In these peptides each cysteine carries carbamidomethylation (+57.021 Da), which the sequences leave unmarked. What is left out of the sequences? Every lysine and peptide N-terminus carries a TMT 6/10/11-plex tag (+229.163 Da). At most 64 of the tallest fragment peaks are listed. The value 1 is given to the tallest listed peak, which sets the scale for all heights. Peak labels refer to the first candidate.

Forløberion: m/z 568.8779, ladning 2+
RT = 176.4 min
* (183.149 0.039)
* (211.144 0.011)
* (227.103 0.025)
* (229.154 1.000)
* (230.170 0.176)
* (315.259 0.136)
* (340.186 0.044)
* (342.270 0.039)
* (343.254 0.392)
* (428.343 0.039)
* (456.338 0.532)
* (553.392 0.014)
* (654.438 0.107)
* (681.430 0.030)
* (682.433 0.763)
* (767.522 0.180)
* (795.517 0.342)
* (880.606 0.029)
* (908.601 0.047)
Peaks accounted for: 229.154 y2; 682.433 b4; 456.338 b2; 343.254 b1; 795.517 b5; 767.522 a5; 230.170 cleaved tag; 315.259 a1; 654.438 a4; 908.601 b6; 340.186 internal LPE; 428.343 a2; 880.606 a6; 227.103 internal PE; 553.392 b3; 211.144 y2-H2O
Possible peptides: {"ILPEIIPI": "near certain, 99%"}
Modifications: only the fixed ones
Molecular formula: C53[13C]4H98N9[15N]O13
Mass error: -0.6 ppm
Intensity explained: 97%
Backbone bonds with an ion: 6 of 7
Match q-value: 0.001
Cleavage: one end was not made by the enzyme

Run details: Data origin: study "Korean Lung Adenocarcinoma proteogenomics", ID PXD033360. The material is from Homo sapiens. Conditions of this sample: material: lung tissue; clinical group: never-smoker lung adenocarcinoma without EGFR or ALK alteration; extract: tryptic peptides, high-pH reversed-phase fraction, global proteome; fraction: 10. The proteins underwent trypsin digestion. The fragmentation method was HCD, and the measurements were made on Q Exactive.